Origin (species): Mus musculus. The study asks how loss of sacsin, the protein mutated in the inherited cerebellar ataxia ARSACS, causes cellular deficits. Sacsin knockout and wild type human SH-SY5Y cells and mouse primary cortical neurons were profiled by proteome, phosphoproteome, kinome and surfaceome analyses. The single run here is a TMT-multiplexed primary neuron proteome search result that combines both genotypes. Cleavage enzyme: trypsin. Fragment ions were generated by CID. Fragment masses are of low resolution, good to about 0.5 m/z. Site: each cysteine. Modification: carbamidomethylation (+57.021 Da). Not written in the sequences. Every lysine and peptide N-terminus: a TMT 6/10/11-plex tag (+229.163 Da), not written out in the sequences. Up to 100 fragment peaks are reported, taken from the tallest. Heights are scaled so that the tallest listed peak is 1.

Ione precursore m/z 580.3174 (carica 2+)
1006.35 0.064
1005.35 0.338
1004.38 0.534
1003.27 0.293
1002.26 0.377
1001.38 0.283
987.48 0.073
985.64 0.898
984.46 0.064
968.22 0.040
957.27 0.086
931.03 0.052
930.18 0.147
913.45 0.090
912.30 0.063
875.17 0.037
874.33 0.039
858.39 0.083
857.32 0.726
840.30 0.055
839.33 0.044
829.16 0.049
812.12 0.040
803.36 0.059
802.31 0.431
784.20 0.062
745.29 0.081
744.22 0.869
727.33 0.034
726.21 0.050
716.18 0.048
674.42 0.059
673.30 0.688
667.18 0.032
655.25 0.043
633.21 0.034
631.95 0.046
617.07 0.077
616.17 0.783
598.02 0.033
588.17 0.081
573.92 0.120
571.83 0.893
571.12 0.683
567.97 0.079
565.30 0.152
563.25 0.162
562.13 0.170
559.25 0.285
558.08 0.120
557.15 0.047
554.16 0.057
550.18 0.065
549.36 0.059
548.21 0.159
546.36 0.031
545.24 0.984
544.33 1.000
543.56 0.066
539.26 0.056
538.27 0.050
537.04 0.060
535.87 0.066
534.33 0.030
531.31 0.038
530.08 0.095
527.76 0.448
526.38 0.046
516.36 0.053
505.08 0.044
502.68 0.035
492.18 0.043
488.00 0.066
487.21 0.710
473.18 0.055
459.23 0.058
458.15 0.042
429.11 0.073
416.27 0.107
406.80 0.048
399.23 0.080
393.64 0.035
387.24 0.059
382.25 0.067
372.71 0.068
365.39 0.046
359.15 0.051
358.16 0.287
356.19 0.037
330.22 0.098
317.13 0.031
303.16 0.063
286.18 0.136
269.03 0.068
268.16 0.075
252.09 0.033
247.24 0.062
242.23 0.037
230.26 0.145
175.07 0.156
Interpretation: QEEQLQR [0.98]
Monoisotopic mass: 1158.6196 Da
Error: +0.6 ppm
Explained intensity: 50%
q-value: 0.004
Neutral mass: 1158.620 Da
Interpreted peaks:
| m/z | ion |
|---|---|
| 175.07 | y1+ |
| 286.18 | y2-NH3+ |
| 303.16 | y2+ |
| 330.22 | a1+ |
| 358.16 | b1+ |
| 359.15 | b1+ M+1 |
| 399.23 | y3-NH3+ |
| 416.27 | y3+ |
| 459.23 | a2+ |
| 487.21 | b2+ |
| 544.33 | y4+ |
| 571.12 | precursor-H2O++ |
| 588.17 | a3+ |
| 616.17 | b3+ |
| 617.07 | b3+ M+1 |
| 655.25 | y5-H2O+ |
| 673.30 | y5+ |
| 674.42 | y5+ M+1 |
| 726.21 | b4-H2O+ |
| 744.22 | b4+ |
| 745.29 | b4+ M+1 |
| 802.31 | y6+ |
| 803.36 | y6+ M+1 |
| 839.33 | b5-H2O+ |
| 840.30 | b5-NH3+ |
| 857.32 | b5+ |
| 858.39 | b5+ M+1 |
| 985.64 | b6+ |